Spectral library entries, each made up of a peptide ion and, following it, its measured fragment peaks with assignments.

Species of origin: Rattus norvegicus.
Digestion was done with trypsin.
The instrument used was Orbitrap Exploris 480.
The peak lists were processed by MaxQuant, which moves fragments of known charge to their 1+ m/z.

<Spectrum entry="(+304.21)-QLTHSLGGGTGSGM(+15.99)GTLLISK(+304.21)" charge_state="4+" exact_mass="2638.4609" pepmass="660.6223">
<mzs>110.07 199.18 205.06 210.02 227.08 230.17 305.21 392.74 451.32 461.92 474.92 484.29 538.35 645.43 647.40 651.44 764.52 785.47 871.49 877.60 1041.60 1155.64 1238.68 1256.69 1295.70 1313.72 1364.72 1372.75 1383.74 1400.74 1440.76 1457.76 1604.80 1662.83 1680.86 1681.86 1717.86 1719.85 1744.86 1979.64</mzs>
<intensities>6 6 6 5 17 7 5 10 32 6 4 5 100 9 18 43 22 4 24 4 9 11 11 14 10 7 10 5 19 12 47 54 25 12 14 29 11 8 38 14</intensities>
<ann>"Imm-H" "" "internal GM(+15.99)" "" "" "" "whole tag" "b4^2" "y1" "" "" "" "y2" "" "b3" "y3" "y4" "" "b5" "y5" "b7" "b9" "b10-H2O" "b10" "b11-H2O" "b11" "" "a12" "" "b12" "" "b13" "b14" "" "" "" "" "" "b16-H2O" ""</ann>
</Spectrum>
Certainty: near certain